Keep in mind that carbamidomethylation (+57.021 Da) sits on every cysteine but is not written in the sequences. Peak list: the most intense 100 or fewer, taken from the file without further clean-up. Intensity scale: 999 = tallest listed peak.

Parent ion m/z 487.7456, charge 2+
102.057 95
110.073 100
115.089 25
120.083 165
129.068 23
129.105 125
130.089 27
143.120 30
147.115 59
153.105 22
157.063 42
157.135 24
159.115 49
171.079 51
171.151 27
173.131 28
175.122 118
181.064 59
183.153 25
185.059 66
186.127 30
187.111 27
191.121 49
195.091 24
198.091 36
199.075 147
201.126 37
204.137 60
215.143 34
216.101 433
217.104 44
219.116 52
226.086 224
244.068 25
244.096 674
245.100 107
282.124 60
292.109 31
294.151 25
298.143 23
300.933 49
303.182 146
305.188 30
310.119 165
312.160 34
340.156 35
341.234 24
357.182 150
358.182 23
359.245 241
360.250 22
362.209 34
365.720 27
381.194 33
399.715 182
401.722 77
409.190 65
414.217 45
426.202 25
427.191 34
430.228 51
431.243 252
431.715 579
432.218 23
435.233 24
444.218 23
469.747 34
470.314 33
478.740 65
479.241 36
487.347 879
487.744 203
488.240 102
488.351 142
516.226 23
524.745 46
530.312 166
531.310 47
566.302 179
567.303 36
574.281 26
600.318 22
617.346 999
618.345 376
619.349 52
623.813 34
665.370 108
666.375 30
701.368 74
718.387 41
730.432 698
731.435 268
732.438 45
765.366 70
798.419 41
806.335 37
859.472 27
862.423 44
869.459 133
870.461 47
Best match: N[Deamidated]GHVGFGTGK
Confidence: probable
Alternative assignments: nothing close
PTMs: deamidation on N1 | Theoretical neutral mass: 973.4617 Da | Error: +15.3 ppm | Observed mass: 973.477 Da | Order taken from the database: G5-F6
Assigned peaks:
  110.073 immonium H
  120.083 immonium F
  129.105 y1-18
  130.089 y1-17
  147.115 y1
  186.127 y2-18
  187.111 y2-17
  204.137 y2
  282.124 a3
  292.109 b3-18
  298.143 b6-18^2
  305.188 y3
  310.119 b3
  362.209 y4
  381.194 a4
  401.722 y8^2
  409.190 b4
  430.228 y9^2
  478.740 prec-18^2
  479.241 prec-18^2 13C
  487.744 prec^2
  566.302 y6
  567.303 y6 13C
  665.370 y7
  666.375 y7 13C

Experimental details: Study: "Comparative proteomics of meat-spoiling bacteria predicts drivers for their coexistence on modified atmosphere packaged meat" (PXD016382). Experimental condition: material: bacterial cells; medium: meat simulation medium; time: exponential growth phase. Proteins were cut into peptides with trypsin. How were the spectra acquired? On Q Exactive HF-X, using HCD.